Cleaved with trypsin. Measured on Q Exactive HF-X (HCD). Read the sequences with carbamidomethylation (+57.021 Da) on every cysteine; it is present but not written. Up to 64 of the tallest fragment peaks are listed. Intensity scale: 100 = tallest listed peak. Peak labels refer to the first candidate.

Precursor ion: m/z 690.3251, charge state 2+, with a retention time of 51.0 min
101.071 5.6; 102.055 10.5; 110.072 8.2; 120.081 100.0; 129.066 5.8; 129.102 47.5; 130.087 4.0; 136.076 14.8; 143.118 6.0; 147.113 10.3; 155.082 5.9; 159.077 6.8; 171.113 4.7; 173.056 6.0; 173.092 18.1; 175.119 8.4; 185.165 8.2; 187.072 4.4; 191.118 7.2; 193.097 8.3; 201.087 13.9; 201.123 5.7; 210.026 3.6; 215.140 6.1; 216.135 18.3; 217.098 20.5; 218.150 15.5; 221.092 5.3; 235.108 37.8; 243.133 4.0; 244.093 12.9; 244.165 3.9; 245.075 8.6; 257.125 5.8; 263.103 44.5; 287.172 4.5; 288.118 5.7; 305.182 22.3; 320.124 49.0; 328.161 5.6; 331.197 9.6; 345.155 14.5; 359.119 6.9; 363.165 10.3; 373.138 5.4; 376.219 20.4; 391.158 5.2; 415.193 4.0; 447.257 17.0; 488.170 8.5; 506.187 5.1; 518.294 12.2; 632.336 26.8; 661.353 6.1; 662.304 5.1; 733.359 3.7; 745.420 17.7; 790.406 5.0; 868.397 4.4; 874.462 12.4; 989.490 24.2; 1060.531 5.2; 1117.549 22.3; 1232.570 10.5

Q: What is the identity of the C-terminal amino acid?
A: Alanine (A).

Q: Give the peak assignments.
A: y2+ +KA (218.15), y3+ +S (305.18), y4+ +A (376.22), y5+ +A (447.26), y6+ +A (518.29), y7+ +N (632.34), y8+ +I (745.42), y9+ +E (874.46), y10+ +D (989.49), y11+ +A (1060.53), y12+ +G (1117.55), y13+ +D (1232.57), b2+ +FD (263.10), b3+ +G (320.12), b4+ +A (391.16), b5+ +D (506.19), y2-NH3+ (201.12), y3-H2O+ (287.17), a2+ (235.11), a4+ (363.17), GA-CO internal (101.07), GA internal (129.07), AS internal (159.08), DG internal (173.06), AD internal (187.07), EI-CO internal (215.14), SK internal (216.14), EI internal (243.13), DGA internal (244.09), DE internal (245.08), NAA internal (257.13), NAAA internal (328.16), DGAD internal (359.12), GADE internal (373.14), immonium E (102.06), immonium F (120.08)

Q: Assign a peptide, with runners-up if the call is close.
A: FDGADEINAAASKA
Confidence: high

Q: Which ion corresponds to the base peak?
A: The peak at m/z 120.081 belongs to immonium F, i.e. the immonium ion of phenylalanine.

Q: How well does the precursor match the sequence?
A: A theoretical m/z of 690.3255 puts the error at -0.6 ppm.